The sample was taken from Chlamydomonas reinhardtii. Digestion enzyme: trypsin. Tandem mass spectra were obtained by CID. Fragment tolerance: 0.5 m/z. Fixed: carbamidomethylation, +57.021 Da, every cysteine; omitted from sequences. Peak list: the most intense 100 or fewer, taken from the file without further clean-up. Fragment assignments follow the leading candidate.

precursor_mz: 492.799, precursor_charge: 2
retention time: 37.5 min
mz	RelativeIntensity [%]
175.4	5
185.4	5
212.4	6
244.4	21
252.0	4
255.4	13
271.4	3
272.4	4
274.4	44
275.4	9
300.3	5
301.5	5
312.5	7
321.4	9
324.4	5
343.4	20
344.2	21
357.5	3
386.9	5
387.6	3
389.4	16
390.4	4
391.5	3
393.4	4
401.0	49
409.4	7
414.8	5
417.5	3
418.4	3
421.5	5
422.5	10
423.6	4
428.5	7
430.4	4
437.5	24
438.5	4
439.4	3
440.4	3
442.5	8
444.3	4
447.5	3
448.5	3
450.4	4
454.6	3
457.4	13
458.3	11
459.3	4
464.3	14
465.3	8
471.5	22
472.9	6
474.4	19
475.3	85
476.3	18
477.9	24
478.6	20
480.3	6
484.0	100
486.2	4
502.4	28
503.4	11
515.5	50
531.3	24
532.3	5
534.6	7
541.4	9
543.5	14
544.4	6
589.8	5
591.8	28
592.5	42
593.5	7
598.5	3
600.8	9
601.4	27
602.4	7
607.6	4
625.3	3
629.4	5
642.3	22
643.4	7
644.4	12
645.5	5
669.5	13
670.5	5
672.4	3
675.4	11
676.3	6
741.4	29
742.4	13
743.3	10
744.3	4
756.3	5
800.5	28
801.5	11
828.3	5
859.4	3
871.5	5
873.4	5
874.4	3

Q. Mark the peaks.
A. 244.4 is y2 +PK; 343.4 is y3 +V; 442.5 is y4 +V; 541.4 is y5 +V; 669.5 is y6 +Q; 800.5 is y7 +M; 401.0 is y7^2+; 444.3 is b4; 543.5 is b5 +V; 642.3 is b6 +V; 741.4 is b7 +V; 484.0 is precursor-H2O^2+; 544.4 is b5 13C; 643.4 is b6 13C; 670.5 is y6 13C; 742.4 is b7 13C; 801.5 is y7 13C

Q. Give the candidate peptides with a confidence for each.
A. LAMQVVVPK
Match confidence: secure

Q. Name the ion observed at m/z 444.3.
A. The ion b4 accounts for m/z 444.3: the first 4 residues (LAMQ), charge 1+.